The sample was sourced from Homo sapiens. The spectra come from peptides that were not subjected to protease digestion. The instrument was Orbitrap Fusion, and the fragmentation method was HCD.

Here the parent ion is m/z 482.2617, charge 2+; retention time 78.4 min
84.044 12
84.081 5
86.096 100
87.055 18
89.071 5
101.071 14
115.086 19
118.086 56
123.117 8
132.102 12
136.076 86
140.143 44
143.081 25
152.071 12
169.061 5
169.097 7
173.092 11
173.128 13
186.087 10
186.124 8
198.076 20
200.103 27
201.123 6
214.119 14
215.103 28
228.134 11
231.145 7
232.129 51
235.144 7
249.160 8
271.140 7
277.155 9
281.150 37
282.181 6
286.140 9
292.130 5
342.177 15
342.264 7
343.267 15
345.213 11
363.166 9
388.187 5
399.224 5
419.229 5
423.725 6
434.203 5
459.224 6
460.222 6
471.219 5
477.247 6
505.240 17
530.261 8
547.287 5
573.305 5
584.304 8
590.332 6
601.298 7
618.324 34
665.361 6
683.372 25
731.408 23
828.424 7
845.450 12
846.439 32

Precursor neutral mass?
In daltons, 962.509, from (m/z − 1.00728) × 2.

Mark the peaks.
mz,ion
84.044,imm(E-H2O)
86.096,imm(L/I)
101.071,imm(Q)
118.086,y1
136.076,imm(Y)
169.061,b2-NH3
186.087,b2
281.150,y2
286.140,internal GEV
399.224,internal GEVL
471.219,b5
584.304,b6
665.361,b7-H2O
683.372,b7
828.424,b8-H2O
846.439,b8

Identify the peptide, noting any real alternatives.
GQGEVLVYV (good, 90%)

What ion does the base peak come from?
The peak at m/z 86.096 belongs to imm(L/I), i.e. the immonium ion of leucine or isoleucine.